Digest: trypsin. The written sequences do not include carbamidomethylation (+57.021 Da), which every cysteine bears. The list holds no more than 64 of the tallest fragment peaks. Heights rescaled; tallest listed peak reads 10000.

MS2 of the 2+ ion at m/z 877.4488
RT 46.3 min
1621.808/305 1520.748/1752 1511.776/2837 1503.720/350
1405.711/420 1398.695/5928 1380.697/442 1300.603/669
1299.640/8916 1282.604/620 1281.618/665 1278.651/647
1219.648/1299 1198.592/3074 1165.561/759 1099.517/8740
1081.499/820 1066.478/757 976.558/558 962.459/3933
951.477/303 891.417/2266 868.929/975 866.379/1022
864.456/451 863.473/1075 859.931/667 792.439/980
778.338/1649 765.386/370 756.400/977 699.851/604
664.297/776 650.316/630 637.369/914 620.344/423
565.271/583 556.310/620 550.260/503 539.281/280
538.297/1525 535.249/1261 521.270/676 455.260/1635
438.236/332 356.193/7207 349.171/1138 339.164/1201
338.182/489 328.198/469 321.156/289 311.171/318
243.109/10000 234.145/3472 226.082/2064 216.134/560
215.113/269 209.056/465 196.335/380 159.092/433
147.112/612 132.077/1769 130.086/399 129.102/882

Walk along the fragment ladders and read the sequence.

Precursor record: m/z 877.4488 | charge 2+ | neutral mass 1752.883 Da.

Take water plus a proton (19.018) as the start and read the y series from the C-terminus:
y1 147.112: +128.094 = K
y2 234.145: +87.033 = S
y3 349.171: +115.026 = D
y4 535.249: +186.078 = W
y5 664.297: +129.048 = E
y6 778.338: +114.041 = N
y7 891.417: +113.079 = L/I
y8 962.459: +71.042 = A
y9 1099.517: +137.058 = H
y10 1198.592: +99.075 = V
y11 1299.640: +101.048 = T
y12 1398.695: +99.055 = V
y13 1511.776: +113.081 = L/I
Subtracting the last y ion from MH+: 242.11 = possibly E + L/I, or N + Q (order not shown)

b series, N-terminal end first, starting from the mass of a proton (1.007):
b2 243.109: +242.102 = possibly N + Q (order not shown)
b3 356.193: +113.084 = L/I
b4 455.260: +99.067 = V
b5 556.310: +101.050 = T
b7 792.439: +236.129 = possibly H + V (order not shown)
b8 863.473: +71.034 = A
b9 976.558: +113.085 = L/I
b11 1219.648: +243.090 = possibly D + Q, or E + N, or G + W (order not shown)
b12 1405.711: +186.063 = W
b13 1520.748: +115.037 = D
Remaining mass between the last b ion and MH+ - H2O: 215.13 = possibly K + S (order not shown)

So far the sequence reads [gap 242.102]LVTVHALNEWDSK, with masses in place of the unread parts. I and L are not distinguished.

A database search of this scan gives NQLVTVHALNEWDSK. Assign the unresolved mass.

NQ weighs 242.102, for the gap of 242.102.
Its calculated mass is 1752.879 Da, and the precursor gives 1752.883.

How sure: 99%
Peak annotations: y1 (147.112); y2 (234.145); y3 (349.171); y4 (535.249); y5 (664.297); y6 (778.338); y7 (891.417); y8 (962.459); y9 (1099.517); y9(2+) (550.260); y10 (1198.592); y11 (1299.640); y11(2+) (650.316); y12 (1398.695); y12(2+) (699.851); y13 (1511.776); y13(2+) (756.400); b2 (243.109); b3 (356.193); b4 (455.260); b5 (556.310); b7 (792.439); b8 (863.473); b9 (976.558); b11 (1219.648); b12 (1405.711); b13 (1520.748); y1-H2O (129.102); y1-NH3 (130.086); y2-H2O (216.134); y9-H2O (1081.499); y11-H2O (1281.618); y11-NH3 (1282.604); y12-H2O (1380.697); y14-H2O (1621.808); b2-NH3 (226.082); b3-H2O (338.182); b3-NH3 (339.164); b4-NH3 (438.236); b5-H2O (538.297); b5-NH3 (539.281); b6-H2O (637.369); b13-NH3 (1503.720); a2 (215.113); a3 (328.198); precursor-NH3(2+) (868.929); imm(W) (159.092)